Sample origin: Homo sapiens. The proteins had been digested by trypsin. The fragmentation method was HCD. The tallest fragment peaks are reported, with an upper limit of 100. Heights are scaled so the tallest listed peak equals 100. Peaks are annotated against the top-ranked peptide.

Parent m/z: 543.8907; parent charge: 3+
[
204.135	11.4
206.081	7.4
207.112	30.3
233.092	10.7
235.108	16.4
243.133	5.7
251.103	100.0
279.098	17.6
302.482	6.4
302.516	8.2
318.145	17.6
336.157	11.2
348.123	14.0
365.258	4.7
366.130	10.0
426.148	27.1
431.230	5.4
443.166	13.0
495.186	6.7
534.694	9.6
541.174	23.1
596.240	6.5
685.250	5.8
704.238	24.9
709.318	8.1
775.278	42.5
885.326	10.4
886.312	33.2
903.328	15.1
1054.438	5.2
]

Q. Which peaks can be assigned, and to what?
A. 204.135 y2, 207.112 internal-SF-CO, 235.108 internal-SF, 251.103 a2, 279.098 b2, 318.145 internal-SFT-H2O, 336.157 internal-SFT, 348.123 b3-H2O, 366.130 b3, 426.148 y3, 443.166 y7-H2O²⁺, 495.186 b4-H2O, 541.174 y4, 596.240 b5-H2O, 704.238 y5, 709.318 b6-H2O, 775.278 y6, 885.326 y7-H2O, 886.312 y7-NH3, 903.328 y7

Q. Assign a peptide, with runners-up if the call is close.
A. DYSFTIQAYDC(+119.00)GK
Chance of being right: 90%